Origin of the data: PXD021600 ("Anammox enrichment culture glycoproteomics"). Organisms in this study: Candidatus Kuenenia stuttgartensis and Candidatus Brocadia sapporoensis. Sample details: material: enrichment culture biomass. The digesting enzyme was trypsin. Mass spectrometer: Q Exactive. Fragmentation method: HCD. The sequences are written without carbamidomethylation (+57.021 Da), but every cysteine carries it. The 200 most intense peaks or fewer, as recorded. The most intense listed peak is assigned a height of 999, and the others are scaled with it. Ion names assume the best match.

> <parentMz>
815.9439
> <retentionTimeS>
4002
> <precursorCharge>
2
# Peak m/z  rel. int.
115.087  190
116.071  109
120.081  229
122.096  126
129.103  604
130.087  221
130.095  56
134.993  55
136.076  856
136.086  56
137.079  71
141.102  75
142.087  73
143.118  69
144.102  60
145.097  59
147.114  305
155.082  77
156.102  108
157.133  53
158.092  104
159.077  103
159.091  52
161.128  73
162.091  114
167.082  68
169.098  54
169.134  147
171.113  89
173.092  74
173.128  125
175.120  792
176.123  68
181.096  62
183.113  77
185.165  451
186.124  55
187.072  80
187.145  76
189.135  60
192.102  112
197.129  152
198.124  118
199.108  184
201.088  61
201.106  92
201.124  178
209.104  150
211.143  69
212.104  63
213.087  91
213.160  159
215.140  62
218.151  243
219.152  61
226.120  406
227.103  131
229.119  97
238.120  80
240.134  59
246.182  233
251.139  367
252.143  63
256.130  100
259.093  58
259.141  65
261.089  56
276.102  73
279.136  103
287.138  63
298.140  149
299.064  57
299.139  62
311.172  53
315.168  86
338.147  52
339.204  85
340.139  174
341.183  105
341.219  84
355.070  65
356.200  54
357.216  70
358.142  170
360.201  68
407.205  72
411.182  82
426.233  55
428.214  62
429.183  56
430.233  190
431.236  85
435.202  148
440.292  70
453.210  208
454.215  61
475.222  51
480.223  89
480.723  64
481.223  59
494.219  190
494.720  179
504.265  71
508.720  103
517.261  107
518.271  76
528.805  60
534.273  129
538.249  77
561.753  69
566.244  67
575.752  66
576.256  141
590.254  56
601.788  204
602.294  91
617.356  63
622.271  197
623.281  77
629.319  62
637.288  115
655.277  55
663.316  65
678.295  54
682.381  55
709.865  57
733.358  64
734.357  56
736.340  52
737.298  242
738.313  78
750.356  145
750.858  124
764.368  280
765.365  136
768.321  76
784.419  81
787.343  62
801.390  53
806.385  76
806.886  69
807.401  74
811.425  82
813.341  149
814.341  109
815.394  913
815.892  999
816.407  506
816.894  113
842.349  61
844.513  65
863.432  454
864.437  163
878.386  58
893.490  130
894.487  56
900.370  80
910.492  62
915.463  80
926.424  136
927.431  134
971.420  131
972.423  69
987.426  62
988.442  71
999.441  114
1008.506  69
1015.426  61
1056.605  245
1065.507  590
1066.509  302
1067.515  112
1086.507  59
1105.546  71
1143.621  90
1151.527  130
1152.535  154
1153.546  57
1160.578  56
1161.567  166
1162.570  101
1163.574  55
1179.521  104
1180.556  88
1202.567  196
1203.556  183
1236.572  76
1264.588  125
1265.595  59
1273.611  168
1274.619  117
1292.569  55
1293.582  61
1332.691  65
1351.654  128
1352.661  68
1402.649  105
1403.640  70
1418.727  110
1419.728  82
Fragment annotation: y1-H2O (129.103) | y1-NH3 (130.087) | y1 (147.114) | a2 (185.165) | b2 (213.160) | y2 (246.182) | b4-H2O (339.204) | b4 (357.216) | y4 (504.265) | y9 2+ (528.805) | y5 (617.356) | y11-NH3 2+ (629.319) | y13 2+ (709.865) | y7 (844.513) | b9 (915.463) | y9 (1056.605) | y10 (1143.621) | y13 (1418.727) | y13 iso1 (1419.728)
Peptide candidates:
- VLSGMSPDKVIEEVK (fairly confident)
Molecular formula: C71H123N17O24S; Explained intensity: 12%; Bonds covered: 10 of 14